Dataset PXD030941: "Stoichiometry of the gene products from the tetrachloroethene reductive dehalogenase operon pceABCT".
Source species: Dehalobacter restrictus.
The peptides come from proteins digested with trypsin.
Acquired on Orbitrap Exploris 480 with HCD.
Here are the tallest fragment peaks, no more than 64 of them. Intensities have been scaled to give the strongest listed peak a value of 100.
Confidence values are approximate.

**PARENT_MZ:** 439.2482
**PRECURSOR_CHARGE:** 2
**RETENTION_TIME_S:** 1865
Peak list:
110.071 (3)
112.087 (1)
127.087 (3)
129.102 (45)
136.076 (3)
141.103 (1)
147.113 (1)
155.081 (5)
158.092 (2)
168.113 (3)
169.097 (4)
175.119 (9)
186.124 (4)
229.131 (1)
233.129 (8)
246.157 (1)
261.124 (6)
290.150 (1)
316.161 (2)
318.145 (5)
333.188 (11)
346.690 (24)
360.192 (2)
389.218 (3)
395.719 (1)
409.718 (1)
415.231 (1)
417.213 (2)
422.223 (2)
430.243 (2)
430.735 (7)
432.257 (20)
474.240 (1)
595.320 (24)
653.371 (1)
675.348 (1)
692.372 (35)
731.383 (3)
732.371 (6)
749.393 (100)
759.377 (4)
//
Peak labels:
y1 175.119
y2 246.157
y3 333.188
y4 432.257
y5 595.320
y6 692.372
y6^2 346.690
y7 749.393
b2 186.124
y1-17 158.092
y2-17 229.131
y3-17 316.161
y4-17 415.231
y6-17 675.348
y7-18 731.383
y7-17 732.371
b2-18 168.113
b2-17 169.097
parent-18^2 430.243
parent-17^2 430.735
int(GP-28) 127.087
int(GP) 155.081
int(PY-28) 233.129
int(PY) 261.124
int(GPY) 318.145
int(PYV) 360.192
int(GPYV) 417.213
imm(R-17) 112.087
imm(Y) 136.076
Candidate: KGPYVSAR
Certainty: confident
Modifications: none
Elemental formula: C39H64N12O11
Cleavages seen: 7 of 7
Protein match: Small ribosomal subunit protein uS19 (rpsS, A0A857DG82)
Location: 7-14
Organism: Dehalobacter restrictus
Precursor neutral mass: 876.482 Da
Residues the ladder does not order: none